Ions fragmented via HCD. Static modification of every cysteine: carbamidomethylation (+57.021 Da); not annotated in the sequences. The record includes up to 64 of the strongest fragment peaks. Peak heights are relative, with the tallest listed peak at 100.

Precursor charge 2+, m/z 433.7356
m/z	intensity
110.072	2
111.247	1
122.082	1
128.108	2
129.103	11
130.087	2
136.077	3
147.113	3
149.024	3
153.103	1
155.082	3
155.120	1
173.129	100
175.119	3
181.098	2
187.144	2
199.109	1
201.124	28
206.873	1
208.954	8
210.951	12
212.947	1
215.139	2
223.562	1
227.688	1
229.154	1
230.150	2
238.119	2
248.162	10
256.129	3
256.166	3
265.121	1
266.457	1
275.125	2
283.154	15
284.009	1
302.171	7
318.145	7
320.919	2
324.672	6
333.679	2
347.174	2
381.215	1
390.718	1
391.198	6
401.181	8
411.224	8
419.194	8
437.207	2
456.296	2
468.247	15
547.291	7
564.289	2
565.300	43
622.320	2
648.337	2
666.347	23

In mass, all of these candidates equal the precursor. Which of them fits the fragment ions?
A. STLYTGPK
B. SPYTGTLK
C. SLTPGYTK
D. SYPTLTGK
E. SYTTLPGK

C, namely SLTPGYTK. Matches among the b and y ions: 4 for A, 1 for B, 10 for C, 1 for D and 1 for E.

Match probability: 99%
Fragment assignments:
- 147.113: y1
- 248.162: y2
- 411.224: y3
- 468.247: y4
- 565.300: y5
- 283.154: y5++
- 666.347: y6
- 333.679: y6++
- 201.124: b2
- 302.171: b3
- 129.103: y1-H2O
- 130.087: y1-NH3
- 230.150: y2-H2O
- 547.291: y5-H2O
- 648.337: y6-H2O
- 324.672: y6-H2O++
- 381.215: b4-H2O
- 173.129: a2
- 155.082: int. PG
- 181.098: int. TP-H2O
- 187.144: int. LT-CO
- 199.109: int. TP
- 215.139: int. LT
- 238.119: int. TPG-H2O
- 256.129: int. TPG
- 265.121: int. YT
- 318.145: int. PGY
- 419.194: int. TPGY
- 136.077: Y immonium